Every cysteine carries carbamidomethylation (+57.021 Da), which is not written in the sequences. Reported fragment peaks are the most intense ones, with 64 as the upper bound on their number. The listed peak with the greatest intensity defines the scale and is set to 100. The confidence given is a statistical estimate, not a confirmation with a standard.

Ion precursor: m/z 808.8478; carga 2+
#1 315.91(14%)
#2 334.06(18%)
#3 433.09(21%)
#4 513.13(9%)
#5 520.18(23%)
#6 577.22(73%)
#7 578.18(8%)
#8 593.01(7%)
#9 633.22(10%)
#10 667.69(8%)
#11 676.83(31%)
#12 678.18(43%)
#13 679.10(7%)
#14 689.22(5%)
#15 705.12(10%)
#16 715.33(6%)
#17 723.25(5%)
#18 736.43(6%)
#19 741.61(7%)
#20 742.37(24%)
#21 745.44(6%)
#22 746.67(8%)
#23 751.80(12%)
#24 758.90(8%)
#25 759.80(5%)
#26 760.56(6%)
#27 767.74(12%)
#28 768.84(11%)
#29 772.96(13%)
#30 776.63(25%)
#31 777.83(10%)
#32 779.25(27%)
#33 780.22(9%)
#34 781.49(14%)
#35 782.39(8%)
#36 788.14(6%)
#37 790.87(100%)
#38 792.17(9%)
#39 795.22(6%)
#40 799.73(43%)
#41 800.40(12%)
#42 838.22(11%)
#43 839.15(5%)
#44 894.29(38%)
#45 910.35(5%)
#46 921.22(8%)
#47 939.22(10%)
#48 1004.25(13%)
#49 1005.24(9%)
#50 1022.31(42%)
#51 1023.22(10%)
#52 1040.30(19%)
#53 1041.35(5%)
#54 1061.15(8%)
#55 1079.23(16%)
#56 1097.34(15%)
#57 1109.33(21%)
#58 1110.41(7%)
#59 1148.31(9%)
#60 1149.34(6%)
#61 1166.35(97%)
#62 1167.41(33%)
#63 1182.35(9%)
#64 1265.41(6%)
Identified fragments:
520.18,y(4)+
577.22,y(5)+
678.18,y(6)+
779.25,y(7)+
894.29,y(8)+
1022.31,y(9)+
1109.33,y(10)+
1166.35,y(11)+
1265.41,y(12)+
633.22,y(12)++
676.83,y(13)++
723.25,b(7)+
838.22,b(8)+
939.22,b(9)+
1040.30,b(10)+
1097.34,b(11)+
667.69,y(13)-H2O++
334.06,b(3)-H2O+
433.09,b(4)-H2O+
705.12,b(7)-H2O+
921.22,b(9)-H2O+
1079.23,b(11)-H2O+
799.73,precursor-H2O++
578.18,y(5)+ isotope
679.10,y(6)+ isotope
780.22,y(7)+ isotope
839.15,b(8)+ isotope
1023.22,y(9)+ isotope
1041.35,b(10)+ isotope
1110.41,y(10)+ isotope
1167.41,y(11)+ isotope
Candidates: {"M[+31.9898]TSVGSQDTTGPM[+15.9949]TR": 0.80}

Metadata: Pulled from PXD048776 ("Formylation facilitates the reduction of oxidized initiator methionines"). The sample originates from Escherichia coli. Digested with trypsin. The method of fragmentation was CID. Expect fragment mass errors of up to 0.5 m/z.